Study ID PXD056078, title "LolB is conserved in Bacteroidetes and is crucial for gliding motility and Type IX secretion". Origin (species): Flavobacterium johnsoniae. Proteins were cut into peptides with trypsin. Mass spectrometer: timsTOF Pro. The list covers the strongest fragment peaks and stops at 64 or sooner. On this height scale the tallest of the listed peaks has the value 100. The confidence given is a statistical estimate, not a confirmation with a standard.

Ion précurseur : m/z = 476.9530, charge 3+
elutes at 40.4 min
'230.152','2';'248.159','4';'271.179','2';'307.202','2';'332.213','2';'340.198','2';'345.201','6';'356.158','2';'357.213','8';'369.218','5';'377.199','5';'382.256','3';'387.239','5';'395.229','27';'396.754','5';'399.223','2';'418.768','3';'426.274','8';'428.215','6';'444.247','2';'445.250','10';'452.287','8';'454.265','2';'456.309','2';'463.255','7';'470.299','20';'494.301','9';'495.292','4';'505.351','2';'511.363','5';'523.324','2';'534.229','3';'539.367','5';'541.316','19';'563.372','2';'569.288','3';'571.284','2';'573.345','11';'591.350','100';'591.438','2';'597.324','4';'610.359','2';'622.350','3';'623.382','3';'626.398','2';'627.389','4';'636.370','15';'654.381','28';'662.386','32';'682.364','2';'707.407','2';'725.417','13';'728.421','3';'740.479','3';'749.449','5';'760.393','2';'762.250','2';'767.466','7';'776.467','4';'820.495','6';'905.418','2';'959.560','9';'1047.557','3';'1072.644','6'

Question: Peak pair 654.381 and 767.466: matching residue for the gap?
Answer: Gap 113.085: leucine or isoleucine (L/I), residue mass 113.084.

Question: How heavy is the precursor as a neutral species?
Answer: M = (m/z − 1.00728) × 3 = 1427.837 Da.

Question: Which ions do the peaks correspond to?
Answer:
ion	m/z
y2 +TK	248.16
y3 +F	395.23
y4 +V	494.30
y5 +P	591.35
y6 +A	662.39
y9 +PSL	959.56
y10 +I	1072.64
b3 +LDK	357.21
b4 +I	470.30
b6 +PS	654.38
b7 +L	767.47
y2-H2O	230.15
y5-H2O	573.35
b4-H2O	452.29
b6-H2O	636.37
b7-H2O	749.45
b8-H2O	820.50
int(KIPS)	426.27
int(DKIP)	454.27

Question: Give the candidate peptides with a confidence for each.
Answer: LDKIPSLAPVFTK (prob. 99%)

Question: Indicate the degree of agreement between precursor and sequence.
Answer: A theoretical m/z of 476.9535 puts the error at -1.1 ppm.

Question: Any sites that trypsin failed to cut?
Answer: Yes: after K3 (1 in all).

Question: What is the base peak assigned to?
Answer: The m/z 591.350 peak is y5, meaning the last 5 residues (PVFTK), charge 1+.

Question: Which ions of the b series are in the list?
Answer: b3, b4, b6 and b7.